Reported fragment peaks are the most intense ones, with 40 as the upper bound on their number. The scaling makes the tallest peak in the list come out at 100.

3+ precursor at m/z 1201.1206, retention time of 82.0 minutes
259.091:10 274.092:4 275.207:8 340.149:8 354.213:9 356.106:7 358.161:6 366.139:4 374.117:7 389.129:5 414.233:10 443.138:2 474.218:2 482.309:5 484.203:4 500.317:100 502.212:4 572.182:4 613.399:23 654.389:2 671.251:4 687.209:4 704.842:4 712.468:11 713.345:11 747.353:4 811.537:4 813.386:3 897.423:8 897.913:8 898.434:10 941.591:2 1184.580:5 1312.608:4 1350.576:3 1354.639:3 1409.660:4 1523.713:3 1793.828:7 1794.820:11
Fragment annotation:
259.091	int EE
275.207	y2
340.149	b3-H2O
354.213	int PQK
356.106	int EED-H2O
358.161	b3
374.117	int EED
482.309	y4-H2O
500.317	y4
613.399	y5
671.251	b6-H3PO4
712.468	y6
811.537	y7
Interpretation: EVEEDS(ph)EDEEMSEDEEDDSS(ph)GEEVVIPQKK
Match confidence: unlikely, 15%
Also possible: EVEEDS(ph)EDEEMSEDEEDDS(ph)SGEEVVIPQKK - unlikely, 10%; EVEEDSEDEEMS(ph)EDEEDDSS(ph)GEEVVIPQKK - unlikely, 10%; EVEEDSEDEEMS(ph)EDEEDDS(ph)SGEEVVIPQKK - unlikely, 10%
Same sequence; the site is what is uncertain.
Measured neutral mass: 3600.340 Da

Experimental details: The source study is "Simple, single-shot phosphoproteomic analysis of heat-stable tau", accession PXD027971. The study covers Macaca mulatta and Rattus norvegicus. Sample conditions: material: dorsolateral prefrontal cortex; time: 19.5 years of age; age group: aged, low tau phosphorylation; extract: heat-stable fraction, TiO2 phosphopeptide enrichment. Proteins were subjected to digestion with trypsin. Source instrument: Q Exactive.